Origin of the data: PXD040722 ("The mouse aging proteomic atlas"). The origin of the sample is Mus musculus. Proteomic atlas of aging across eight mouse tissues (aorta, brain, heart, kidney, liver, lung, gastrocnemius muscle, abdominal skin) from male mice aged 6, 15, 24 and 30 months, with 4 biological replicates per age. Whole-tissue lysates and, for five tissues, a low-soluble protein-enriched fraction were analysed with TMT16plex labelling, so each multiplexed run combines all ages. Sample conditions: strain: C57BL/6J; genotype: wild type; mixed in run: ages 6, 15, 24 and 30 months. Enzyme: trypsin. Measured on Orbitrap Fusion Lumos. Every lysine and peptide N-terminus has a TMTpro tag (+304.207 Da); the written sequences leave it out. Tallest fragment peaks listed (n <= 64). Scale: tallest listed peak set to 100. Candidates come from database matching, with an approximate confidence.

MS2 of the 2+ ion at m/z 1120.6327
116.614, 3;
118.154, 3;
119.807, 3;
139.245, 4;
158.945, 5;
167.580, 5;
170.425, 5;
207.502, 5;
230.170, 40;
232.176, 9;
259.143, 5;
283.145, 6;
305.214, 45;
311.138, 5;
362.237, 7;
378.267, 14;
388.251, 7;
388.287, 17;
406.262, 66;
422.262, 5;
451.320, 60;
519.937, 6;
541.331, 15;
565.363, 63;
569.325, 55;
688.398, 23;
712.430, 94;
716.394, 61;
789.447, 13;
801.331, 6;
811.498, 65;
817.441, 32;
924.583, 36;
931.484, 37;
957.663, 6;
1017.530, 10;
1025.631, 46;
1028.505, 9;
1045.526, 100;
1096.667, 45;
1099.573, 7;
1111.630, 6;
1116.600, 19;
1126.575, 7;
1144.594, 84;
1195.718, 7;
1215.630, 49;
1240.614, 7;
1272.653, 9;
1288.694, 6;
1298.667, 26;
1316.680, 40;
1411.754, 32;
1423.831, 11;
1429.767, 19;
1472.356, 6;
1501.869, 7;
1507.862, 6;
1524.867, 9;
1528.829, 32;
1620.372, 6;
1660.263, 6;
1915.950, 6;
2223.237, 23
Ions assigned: 451.320 = y1, 565.363 = y2, 712.430 = y3, 811.498 = y4, 924.583 = y5, 1025.631 = y6, 1096.667 = y7, 1423.831 = y10, 1524.867 = y11, 406.262 = b1, 569.325 = b2, 716.394 = b3, 817.441 = b4, 931.484 = b5, 1045.526 = b6, 1144.594 = b7, 1215.630 = b8, 1316.680 = b9, 1429.767 = b10, 1528.829 = b11, 1028.505 = b6-NH3, 1126.575 = b7-H2O, 1298.667 = b9-H2O, 1411.754 = b10-H2O, 378.267 = a1, 541.331 = a2, 688.398 = a3, 789.447 = a4, 1017.530 = a6, 1116.600 = a7, 1111.630 = precursor-H2O++, 283.145 = int. YF-CO, 311.138 = int. YF, 305.214 = cleaved tag
Possible peptides:
* TYFTNNVATLVFNK (prob. 99%)
PTMs: only the fixed ones
Precursor error: +0.5 ppm
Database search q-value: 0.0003
From protein: Titin (Ttn, A2ASS6)
Residues: 7015-7028
Taxon: Mus musculus
Order taken from the database: none